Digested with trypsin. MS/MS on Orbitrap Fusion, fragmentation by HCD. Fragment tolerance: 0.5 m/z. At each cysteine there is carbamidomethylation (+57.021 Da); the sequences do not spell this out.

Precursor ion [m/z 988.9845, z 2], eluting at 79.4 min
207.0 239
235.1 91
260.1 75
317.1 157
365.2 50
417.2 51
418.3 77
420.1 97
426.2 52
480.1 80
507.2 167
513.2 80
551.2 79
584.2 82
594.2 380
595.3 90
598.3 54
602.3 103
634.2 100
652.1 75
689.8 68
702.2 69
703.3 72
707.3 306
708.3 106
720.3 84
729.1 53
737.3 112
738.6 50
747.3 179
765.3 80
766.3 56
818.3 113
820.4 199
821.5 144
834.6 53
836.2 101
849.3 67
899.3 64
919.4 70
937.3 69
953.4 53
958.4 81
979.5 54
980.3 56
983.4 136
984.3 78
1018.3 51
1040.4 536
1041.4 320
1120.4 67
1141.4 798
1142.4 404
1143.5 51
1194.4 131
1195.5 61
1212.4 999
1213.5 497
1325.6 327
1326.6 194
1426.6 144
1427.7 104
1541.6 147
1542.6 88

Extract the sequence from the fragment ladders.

The precursor appears at m/z 988.9845 with charge 2+; its neutral mass is 1975.954 Da.

The y series is read from the C-terminus and starts from water plus a proton (19.018):
y2 260.1: +241.1 = tentatively K/Q + L/I, order unknown
y3 420.1: +160.0 = C(+57.02)
y4 507.2: +87.1 = S
y5 594.2: +87.0 = S
y6 707.3: +113.1 = L/I
y7 820.4: +113.1 = L/I
y8 983.4: +163.0 = Y
y9 1040.4: +57.0 = G
y10 1141.4: +101.0 = T
y11 1212.4: +71.0 = A
y12 1325.6: +113.2 = L/I
y13 1426.6: +101.0 = T
y14 1541.6: +115.0 = D
From the final y ion to the whole peptide (MH+): 435.4 = unidentified residues

Here is the b series, read from the N-terminus and starting from a proton (1.007):
b2 235.1: +234.1 = tentatively A + Y, or F + S, or H + P, or M(+15.99) + S, order unknown
b(n) 551.2: +316.1 = tentatively C(+57.02) + R, order unknown
b(n) 652.1: +100.9 = T
b(n) 765.3: +113.2 = L/I
b(n) 836.2: +70.9 = A
b(n) 937.3: +101.1 = T

From b 235.1, y 1541.6 and the neutral mass: 201.3 = tentatively N + S, order unknown

From these steps alone: <gap 234.1><gap 201.3>DTLATGYLLSSC<gap 241.1>. I and L are not distinguished.

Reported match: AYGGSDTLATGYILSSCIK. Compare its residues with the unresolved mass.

AY accounts for the 234.1 gap (calc. 234.100).
GGS accounts for the 201.3 gap (calc. 201.075).
IK accounts for the 241.1 gap (calc. 241.179).
Its calculated mass is 1975.956 Da, and the precursor gives 1975.954.

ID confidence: 0.99
Identified fragments: y11 = 1212.4, y10 = 1141.4, y9 = 1040.4, y11 isotope = 1213.5, y10 isotope = 1142.4, y5 = 594.2, y12 = 1325.6, y9 isotope = 1041.4, y6 = 707.3, a2 = 207.0, y7 = 820.4, y12 isotope = 1326.6, b8-H2O = 747.3, y4 = 507.2, y14 = 1541.6, y13 = 1426.6, y8 = 983.4, y11-H2O = 1194.4, b9-H2O = 818.3, a8 = 737.3, y6 isotope = 708.3, y13 isotope = 1427.7, b9 = 836.2, b7-H2O = 634.2, y3 = 420.1, b2 = 235.1, y5 isotope = 595.3, y14 isotope = 1542.6, b8 = 765.3, b6 = 551.2, y8 isotope = 984.3, y2 = 260.1, b7 = 652.1, b10-H2O = 919.4, b10 = 937.3, y18++ = 953.4